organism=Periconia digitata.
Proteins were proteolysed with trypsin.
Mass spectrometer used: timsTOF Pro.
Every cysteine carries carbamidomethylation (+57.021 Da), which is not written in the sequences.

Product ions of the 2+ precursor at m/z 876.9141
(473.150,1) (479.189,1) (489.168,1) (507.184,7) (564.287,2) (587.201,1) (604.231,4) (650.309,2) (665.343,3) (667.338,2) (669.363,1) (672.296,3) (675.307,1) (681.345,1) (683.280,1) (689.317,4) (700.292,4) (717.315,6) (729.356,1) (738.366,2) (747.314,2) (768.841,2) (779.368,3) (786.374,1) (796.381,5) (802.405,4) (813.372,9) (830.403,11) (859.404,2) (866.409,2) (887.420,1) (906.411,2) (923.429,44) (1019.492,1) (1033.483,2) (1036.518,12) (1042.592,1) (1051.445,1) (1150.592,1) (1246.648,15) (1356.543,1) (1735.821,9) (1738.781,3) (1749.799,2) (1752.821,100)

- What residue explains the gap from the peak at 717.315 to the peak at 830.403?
  The gap comes to 113.088. The residue that fits is leucine or isoleucine (L/I), residue mass 113.084.

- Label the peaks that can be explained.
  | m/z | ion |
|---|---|
| 479.189 | a4 |
| 489.168 | b4-H2O |
| 507.184 | b4 |
| 564.287 | y4 |
| 587.201 | b5-NH3 |
| 604.231 | b5 |
| 665.343 | y5 |
| 700.292 | b6-NH3 |
| 717.315 | b6 |
| 729.356 | y13-NH3++ |
| 779.368 | y6 |
| 786.374 | y14-H2O++ |
| 802.405 | a7 |
| 813.372 | b7-NH3 |
| 830.403 | b7 |
| 866.409 | y7 |
| 887.420 | b8 |
| 906.411 | y8-NH3 |
| 923.429 | y8 |
| 1019.492 | y9-NH3 |
| 1036.518 | y9 |
| 1246.648 | y11 |
| 1752.821 | precursor |

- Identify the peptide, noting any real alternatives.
  YDNNPIIGSNTNQFR 99%

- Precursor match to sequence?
  The calculated m/z comes out at 876.9186, for an error of -5.2 ppm.

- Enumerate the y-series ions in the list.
  y4, y5, y6, y7, y8, y9 and y11.

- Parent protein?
  Glycoside hydrolase family 32 protein (PDIGIT_LOCUS13780, A0A9W4URN3), residues 169 to 183.